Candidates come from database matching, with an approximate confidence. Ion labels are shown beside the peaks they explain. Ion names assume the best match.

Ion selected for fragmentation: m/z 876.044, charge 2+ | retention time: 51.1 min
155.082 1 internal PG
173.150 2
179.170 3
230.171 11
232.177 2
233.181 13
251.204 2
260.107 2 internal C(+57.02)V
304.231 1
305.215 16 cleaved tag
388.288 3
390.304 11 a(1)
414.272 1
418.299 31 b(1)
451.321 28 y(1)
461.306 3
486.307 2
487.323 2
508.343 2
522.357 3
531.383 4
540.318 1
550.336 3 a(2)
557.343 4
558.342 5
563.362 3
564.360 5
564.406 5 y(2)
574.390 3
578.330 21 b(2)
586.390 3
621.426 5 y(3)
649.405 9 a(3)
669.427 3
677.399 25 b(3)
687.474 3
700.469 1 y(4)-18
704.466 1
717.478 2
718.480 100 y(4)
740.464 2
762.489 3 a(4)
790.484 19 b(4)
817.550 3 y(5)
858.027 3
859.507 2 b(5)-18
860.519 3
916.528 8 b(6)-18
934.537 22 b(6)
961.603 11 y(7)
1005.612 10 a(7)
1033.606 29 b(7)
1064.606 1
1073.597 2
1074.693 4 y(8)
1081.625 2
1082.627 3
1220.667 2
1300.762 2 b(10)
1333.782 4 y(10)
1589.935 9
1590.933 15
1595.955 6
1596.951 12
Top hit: (+304.21)-LC(+57.02)VISGVPGLK(+304.21), 0.99
Modified residues: a TMTpro tag on the N-terminus, carbamidomethylation on C2 and a TMTpro tag on K11; Elemental formula: C67[13C]14H141N15[15N]4O20S; Calculated mass: 1750.0672 Da; Bond coverage: 9 of 10; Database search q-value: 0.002; Protein's organism: Homo sapiens

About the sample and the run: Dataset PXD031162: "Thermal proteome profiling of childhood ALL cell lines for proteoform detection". The sample under study is from Homo sapiens. Sample details: material: cells; health: childhood B cell precursor acute lymphoblastic leukemia; extract: soluble protein after heat treatment; fraction: 56. Cleavage enzyme: trypsin. Mass spectrometer: Q Exactive HF. Fragmentation method: HCD.